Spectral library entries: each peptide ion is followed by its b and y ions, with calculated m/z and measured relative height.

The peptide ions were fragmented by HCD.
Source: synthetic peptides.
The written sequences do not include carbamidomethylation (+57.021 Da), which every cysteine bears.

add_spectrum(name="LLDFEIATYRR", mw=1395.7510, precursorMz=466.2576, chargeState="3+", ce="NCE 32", masses=np.array([175.119, 227.175, 333.688, 342.202, 390.230, 454.751, 528.285, 585.799, 595.331, 642.341, 666.368, 779.452, 908.495]), heights=np.array([11, 6, 2, 2, 13, 8, 55, 100, 2, 44, 5, 2, 1]), ann=["y1", "b2", "y5++", "b3", "y6++", "y7++", "y8++", "y9++", "y4", "y10++", "y5", "y6", "y7"])

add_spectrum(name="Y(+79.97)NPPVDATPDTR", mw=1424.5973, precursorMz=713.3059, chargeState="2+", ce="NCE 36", masses=np.array([175.119, 276.167, 358.080, 391.194, 455.133, 486.243, 488.246, 534.770, 589.294, 660.331, 775.358, 874.427, 971.479, 1068.532]), heights=np.array([6, 100, 22, 1, 2, 20, 18, 72, 10, 25, 40, 17, 46, 17]), ann=["y1", "y2", "b2", "y3", "b3", "y9++", "y4", "y10++", "y5", "y6", "y7", "y8", "y9", "y10"])

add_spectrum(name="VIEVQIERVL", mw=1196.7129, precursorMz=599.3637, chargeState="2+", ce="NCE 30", masses=np.array([132.102, 213.160, 231.170, 342.202, 379.232, 387.271, 428.766, 441.271, 484.282, 516.314, 549.830, 569.329, 629.398, 682.413, 757.457, 856.525, 967.557, 985.568, 1066.625, 1098.652]), heights=np.array([3, 77, 4, 61, 3, 14, 4, 10, 10, 32, 2, 5, 42, 2, 67, 52, 11, 100, 2, 6]), ann=["y1", "b2", "y2", "b3", "y6++", "y3", "y7++", "b4", "b8++", "y4", "y9++", "b5", "y5", "b6", "y6", "y7", "b8", "y8", "b9", "y9"])

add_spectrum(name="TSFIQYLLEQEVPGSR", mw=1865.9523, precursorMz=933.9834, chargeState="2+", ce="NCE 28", masses=np.array([175.119, 319.172, 336.155, 416.225, 449.239, 515.294, 577.298, 644.336, 740.361, 772.395, 853.445, 901.437, 966.529, 1014.521, 1095.572, 1127.605, 1223.631, 1290.669, 1352.673, 1418.727, 1451.742, 1531.812]), heights=np.array([2, 2, 14, 100, 7, 15, 4, 10, 9, 16, 9, 27, 5, 31, 5, 27, 3, 29, 8, 20, 3, 4]), ann=["y1", "y3", "b3", "y4", "b4", "y5", "b5", "y6", "b6", "y7", "b7", "y8", "b8", "y9", "b9", "y10", "b10", "y11", "b11", "y12", "b12", "y13"])

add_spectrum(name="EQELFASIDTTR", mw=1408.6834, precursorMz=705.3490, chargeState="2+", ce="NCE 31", masses=np.array([175.119, 258.108, 276.167, 377.214, 387.151, 492.241, 500.235, 605.325, 692.357, 763.394, 910.463, 1023.547, 1152.589]), heights=np.array([6, 21, 3, 19, 17, 13, 3, 13, 50, 91, 100, 34, 34]), ann=["y1", "b2", "y2", "y3", "b3", "y4", "b4", "y5", "y6", "y7", "y8", "y9", "y10"])

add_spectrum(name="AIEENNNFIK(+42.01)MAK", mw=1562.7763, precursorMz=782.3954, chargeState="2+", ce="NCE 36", masses=np.array([147.113, 185.128, 218.150, 314.171, 349.190, 519.296, 632.380, 779.448, 893.491, 1007.534, 1121.577]), heights=np.array([39, 74, 41, 21, 50, 100, 36, 24, 20, 10, 10]), ann=["y1", "b2", "y2", "b3", "y3", "y4", "y5", "y6", "y7", "y8", "y9"])